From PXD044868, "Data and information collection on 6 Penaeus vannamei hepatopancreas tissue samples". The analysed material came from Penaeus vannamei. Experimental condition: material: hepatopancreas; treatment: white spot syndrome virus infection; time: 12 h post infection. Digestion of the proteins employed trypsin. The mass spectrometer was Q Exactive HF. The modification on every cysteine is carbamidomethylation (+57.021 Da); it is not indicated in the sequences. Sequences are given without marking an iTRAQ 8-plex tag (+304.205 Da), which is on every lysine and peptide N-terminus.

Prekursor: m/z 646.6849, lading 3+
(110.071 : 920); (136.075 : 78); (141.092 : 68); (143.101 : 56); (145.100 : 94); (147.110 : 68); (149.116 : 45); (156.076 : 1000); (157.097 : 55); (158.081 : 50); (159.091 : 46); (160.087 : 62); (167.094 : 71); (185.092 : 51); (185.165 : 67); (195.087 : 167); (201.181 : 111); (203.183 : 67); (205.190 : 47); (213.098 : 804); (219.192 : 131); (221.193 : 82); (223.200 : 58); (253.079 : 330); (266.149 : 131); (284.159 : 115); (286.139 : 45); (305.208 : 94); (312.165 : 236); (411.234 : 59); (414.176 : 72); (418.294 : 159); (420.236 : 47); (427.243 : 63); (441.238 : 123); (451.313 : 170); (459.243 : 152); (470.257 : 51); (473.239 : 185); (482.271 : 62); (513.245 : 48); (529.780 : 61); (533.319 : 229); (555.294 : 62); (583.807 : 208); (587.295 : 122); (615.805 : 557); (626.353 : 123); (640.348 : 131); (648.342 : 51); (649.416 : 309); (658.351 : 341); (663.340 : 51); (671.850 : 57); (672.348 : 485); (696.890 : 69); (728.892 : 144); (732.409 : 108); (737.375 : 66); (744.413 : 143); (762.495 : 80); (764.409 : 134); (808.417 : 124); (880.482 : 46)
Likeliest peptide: IDM[Oxidation]GAHLDGLIAVVGH [very strong, 99%]
Modified residues: oxidation on M3; Formula: C78[13C]7H140N23[15N]O25S; Calculated mass: 1937.0347 Da; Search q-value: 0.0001; Neutral mass: 1937.033 Da; Order taken from the database: none
Fragment annotation: {"y_1": 156.076, "Imm-H": 110.071, "y_2": 213.098, "b_9^2": 615.805, "b_10^2": 672.348, "y_3": 312.165, "b_2": 533.319, "b_6^2": 473.239, "y_2-H2O": 195.087, "b_1": 418.294, "b_11^2": 728.892, "b_5-CH4SO": 744.413, "b_12^2": 764.409, "b_5": 808.417, "b_8^2": 587.295, "b_4": 737.375, "y_5": 482.271, "b_7^2": 529.780, "y_4": 411.234, "int VG": 157.097, "b_10-H2O^2": 663.340, "y_13^3": 420.236, "y_9": 880.482, "int LDG": 286.139}